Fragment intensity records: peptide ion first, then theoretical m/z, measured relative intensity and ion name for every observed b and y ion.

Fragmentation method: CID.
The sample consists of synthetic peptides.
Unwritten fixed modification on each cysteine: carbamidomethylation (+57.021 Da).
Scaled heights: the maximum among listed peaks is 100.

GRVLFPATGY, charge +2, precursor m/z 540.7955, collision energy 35
182.081 10 y1
239.103 17 y2
340.150 14 y3
411.187 1 y4
421.748 9 b8++
426.282 20 b4
450.259 20 b9++
508.240 92 y5
573.351 100 b5
655.309 19 y6
670.404 2 b6
741.441 23 b7
842.488 33 b8
899.510 18 b9

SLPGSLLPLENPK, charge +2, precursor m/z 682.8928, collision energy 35
358.208 1 y3
555.314 3 b6
582.835 100 y11++
668.398 7 b7
697.388 12 y6
810.472 6 y7
923.556 2 y8
1007.577 1 b10
1164.662 2 y11

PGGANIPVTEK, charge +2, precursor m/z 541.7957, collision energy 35
155.081 1 b2
212.103 7 b3
276.155 3 y2
283.140 9 b4
377.203 14 y3
397.183 9 b5
476.271 3 y4
493.269 28 y10++
510.267 37 b6
573.324 100 y5
607.320 2 b7
686.408 16 y6
706.388 8 b8
800.451 26 y7
807.436 4 b9
871.488 5 y8
928.510 21 y9
936.479 6 b10
985.531 26 y10

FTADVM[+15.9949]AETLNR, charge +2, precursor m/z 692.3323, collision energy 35
249.123 7 b2
289.162 13 y2
402.246 15 y3
425.708 2 y7++
435.187 14 b4
475.242 8 y8++
503.294 52 y4
532.756 1 y9++
534.256 19 b5
568.274 29 y10++
618.798 8 y11++
632.336 33 y5
681.291 5 b6
703.373 58 y6
752.328 7 b7
850.409 100 y7
881.371 15 b8
949.477 29 y8
982.419 4 b9
1064.504 32 y9
1095.503 6 b10
1135.541 36 y10
1209.546 4 b11

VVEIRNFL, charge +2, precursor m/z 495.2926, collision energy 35
199.144 29 b2
279.170 2 y2
328.187 9 b3
393.213 2 y3
396.224 6 y6++
429.745 27 b7++
441.271 5 b4
445.758 3 y7++
549.314 12 y4
597.372 4 b5
662.398 21 y5
711.415 5 b6
791.441 100 y6
858.483 9 b7
890.509 3 y7

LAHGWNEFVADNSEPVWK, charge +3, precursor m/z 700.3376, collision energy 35
322.187 1 b3
333.192 15 y2
404.690 2 b7++
430.219 3 y7++
432.261 2 y3
478.225 27 b8++
487.733 4 y8++
523.251 24 y9++
527.759 81 b9++
529.313 80 y4
563.277 51 b10++
565.288 3 b5
572.785 12 y10++
620.791 33 b11++
646.320 4 y11++
658.356 33 y5
677.812 35 b12++
679.331 9 b6
721.328 36 b13++
745.388 30 y6
767.862 2 y13++
785.850 100 b14++
808.374 12 b7
834.376 3 b15++
859.431 22 y7
860.902 11 y14++
883.910 46 b16++
955.442 27 b8
957.942 28 y16++
974.458 34 y8
976.950 87 b17++
993.461 1 y17++
1045.495 42 y9
1054.510 30 b9
1125.548 7 b10
1144.563 6 y10
1240.575 4 b11

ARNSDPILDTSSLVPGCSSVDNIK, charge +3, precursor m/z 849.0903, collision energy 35
374.240 1 y3
489.267 2 y4
538.756 27 y10++
542.275 2 b10++
544.247 2 b5
588.335 6 y5
629.307 2 b12++
644.832 1 y12++
675.367 2 y6
685.849 23 b13++
731.864 1 y14++
735.383 100 b14++
754.384 2 b7
762.399 4 y7
783.910 2 b15++
812.420 5 b16++
839.901 7 y16++
867.468 1 b8
892.436 3 b17++
922.430 3 y8
935.952 1 b18++
979.451 4 y9
982.495 2 b9
1029.002 2 b20++
1059.025 2 y20++
1076.504 84 y10
1083.543 1 b10
1086.516 2 b21++
1102.541 8 y21++
1143.537 2 b22++
1159.563 1 y22++
1175.573 7 y11
1200.079 3 b23++
1370.691 2 b13
1469.759 8 b14

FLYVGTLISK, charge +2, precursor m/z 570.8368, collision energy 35
234.145 5 y2
261.160 33 b2
347.229 3 y3
424.223 23 b3
440.761 10 y8++
460.313 2 y4
523.292 20 b4
561.361 15 y5
580.313 1 b5
618.382 54 y6
681.361 1 b6
717.451 35 y7
794.445 2 b7
880.514 100 y8
907.529 4 b8
993.598 1 y9
994.561 2 b9

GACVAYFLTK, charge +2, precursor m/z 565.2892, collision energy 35
248.160 13 y2
289.096 24 b3
361.245 10 y3
388.165 22 b4
421.245 3 y7++
459.202 35 b5
501.260 80 y8++
508.313 100 y4
536.778 3 y9++
622.265 23 b6
671.376 54 y5
742.413 90 y6
769.334 16 b7
841.482 49 y7
882.418 33 b8
983.466 12 b9
1001.512 5 y8

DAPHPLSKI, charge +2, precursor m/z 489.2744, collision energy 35
187.071 4 b2
230.660 41 y4++
260.197 2 y2
347.229 3 y3
347.716 12 y6++
396.242 100 y7++
421.183 15 b4
423.727 54 b8++
431.761 21 y8++
557.366 35 y5
631.320 6 b6
694.425 4 y6
718.352 8 b7
791.477 10 y7
846.447 69 b8

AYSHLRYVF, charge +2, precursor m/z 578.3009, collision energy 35
166.086 1 y1
235.108 3 b2
265.155 1 y2
322.140 3 b3
364.696 6 b6++
417.735 2 y6++
446.227 23 b7++
459.199 2 b4
461.251 26 y7++
495.761 100 b8++
542.782 2 y8++
572.283 3 b5
584.319 2 y4
697.403 4 y5
728.384 3 b6
834.462 2 y6
891.447 2 b7
921.494 2 y7

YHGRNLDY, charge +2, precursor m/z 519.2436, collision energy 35
182.081 7 y1
297.108 4 y2
301.130 60 b2
358.151 1 b3
371.193 12 b6++
410.192 3 y3
428.707 100 b7++
437.712 67 y7++
628.295 2 b5
680.336 2 y5
737.358 80 y6
741.379 7 b6
856.406 9 b7
874.417 2 y7